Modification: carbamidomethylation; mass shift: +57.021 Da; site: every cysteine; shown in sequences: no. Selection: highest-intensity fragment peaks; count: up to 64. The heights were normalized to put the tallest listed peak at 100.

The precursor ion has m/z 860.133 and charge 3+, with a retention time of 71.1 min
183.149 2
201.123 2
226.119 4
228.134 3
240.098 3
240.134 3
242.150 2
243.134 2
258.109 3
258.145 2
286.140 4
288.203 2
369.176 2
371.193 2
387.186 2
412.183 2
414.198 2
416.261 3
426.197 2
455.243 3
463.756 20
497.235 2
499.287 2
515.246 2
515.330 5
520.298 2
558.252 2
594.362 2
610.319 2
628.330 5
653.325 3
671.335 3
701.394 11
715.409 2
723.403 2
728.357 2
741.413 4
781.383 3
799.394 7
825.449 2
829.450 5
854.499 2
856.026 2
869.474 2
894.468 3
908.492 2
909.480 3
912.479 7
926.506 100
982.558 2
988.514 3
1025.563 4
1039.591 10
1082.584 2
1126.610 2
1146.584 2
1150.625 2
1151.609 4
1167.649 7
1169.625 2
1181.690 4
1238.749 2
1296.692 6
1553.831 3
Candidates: {"ADVQGSLGAILGSLEQLPQGEVQIR": "very high, 99%"}
Formula: C111H188N32O38
Matched intensity: 83%
From protein: Translation initiation factor IF-2 (infB, P72689)
Location: 806-830
Species: Synechocystis sp.
Assigned peaks: 201.123 = internal SL, 226.119 = internal PQ, 228.134 = internal VQ, 240.098 = internal EQ-H2O, 242.150 = internal QL, 243.134 = internal LE, 258.109 = internal EQ, 258.145 = a3, 286.140 = b3, 288.203 = y2, 371.193 = internal LEQ, 387.186 = internal GSLE, 412.183 = internal PQGE, 414.198 = b4, 416.261 = y3, 455.243 = y8-NH3++, 463.756 = y8++, 515.330 = y4, 520.298 = y9++, 558.252 = b6, 653.325 = b7-H2O, 671.335 = b7, 701.394 = y6, 728.357 = b8, 781.383 = b9-H2O, 799.394 = b9, 825.449 = y15-NH3++, 829.450 = y7, 894.468 = b10-H2O, 908.492 = y8-H2O, 909.480 = y8-NH3, 912.479 = b10, 926.506 = y8, 1025.563 = b11, 1039.591 = y9, 1082.584 = b12, 1150.625 = y10-NH3, 1151.609 = b13-H2O, 1167.649 = y10, 1169.625 = b13, 1296.692 = y11, 1553.831 = y14

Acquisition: Organism: Synechocystis sp. PCC 6803 substr. GT-I. Sample details: strain: PCC 6803 substrain GT-I; material: cells; medium: BG-11; setting: turbidostat photobioreactor, artificial day-night light regime, 7% CO2. The digesting enzyme was trypsin. Instrument: Q Exactive HF (fragmentation by HCD).